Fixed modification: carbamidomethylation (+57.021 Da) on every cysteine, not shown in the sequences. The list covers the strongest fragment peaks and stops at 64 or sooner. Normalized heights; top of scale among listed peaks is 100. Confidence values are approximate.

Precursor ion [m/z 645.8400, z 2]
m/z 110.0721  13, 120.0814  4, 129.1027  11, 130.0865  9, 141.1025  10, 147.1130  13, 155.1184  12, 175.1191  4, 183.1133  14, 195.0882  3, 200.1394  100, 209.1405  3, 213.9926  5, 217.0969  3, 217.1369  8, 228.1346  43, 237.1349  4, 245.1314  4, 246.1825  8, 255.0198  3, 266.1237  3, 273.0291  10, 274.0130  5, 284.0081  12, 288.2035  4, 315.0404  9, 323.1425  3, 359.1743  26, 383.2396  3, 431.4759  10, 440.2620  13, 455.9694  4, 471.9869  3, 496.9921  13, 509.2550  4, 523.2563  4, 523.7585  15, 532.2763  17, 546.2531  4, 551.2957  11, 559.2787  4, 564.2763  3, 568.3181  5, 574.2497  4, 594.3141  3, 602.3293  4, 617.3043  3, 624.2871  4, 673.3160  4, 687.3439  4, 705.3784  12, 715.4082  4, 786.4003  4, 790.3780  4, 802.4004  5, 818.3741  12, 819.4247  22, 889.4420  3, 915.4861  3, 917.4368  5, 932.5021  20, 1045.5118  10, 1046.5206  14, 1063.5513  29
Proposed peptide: NIMLNHQGHVK (very high, 99%)
PTMs: none; Molecular formula: C55H91N19O15S; Theoretical neutral mass: 1289.6663 Da; Intensity explained: 68%; Cleavages seen: 9 of 10; From protein: Ribosomal protein S6 kinase beta-1 (RPS6KB1, P23443); Protein's organism: Homo sapiens; Neutral mass: 1289.665 Da; Order taken from the database: N1-I2
What each peak is:
m/z 110.0721: Imm-H
m/z 129.1027: y1-H2O
m/z 130.0865: y1-NH3
m/z 147.1130: y1
m/z 195.0882: internal GH
m/z 200.1394: a2
m/z 209.1405: internal HV-CO
m/z 217.1369: internal IM-CO
m/z 228.1346: b2
m/z 237.1349: internal HV
m/z 245.1314: internal IM
m/z 246.1825: y2
m/z 266.1237: internal HQ
m/z 359.1743: b3
m/z 383.2396: y3
m/z 440.2620: y4
m/z 523.2563: b9(2+)
m/z 523.7585: y9-NH3(2+)
m/z 532.2763: y9(2+)
m/z 551.2957: y5-NH3
m/z 564.2763: b10-NH3(2+)
m/z 568.3181: y5
m/z 705.3784: y6
m/z 802.4004: y7-NH3
m/z 819.4247: y7
m/z 915.4861: y8-NH3
m/z 932.5021: y8
m/z 1045.5118: b9
m/z 1046.5206: y9-NH3
m/z 1063.5513: y9

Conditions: The material is from Homo sapiens. Fragmentation used: HCD.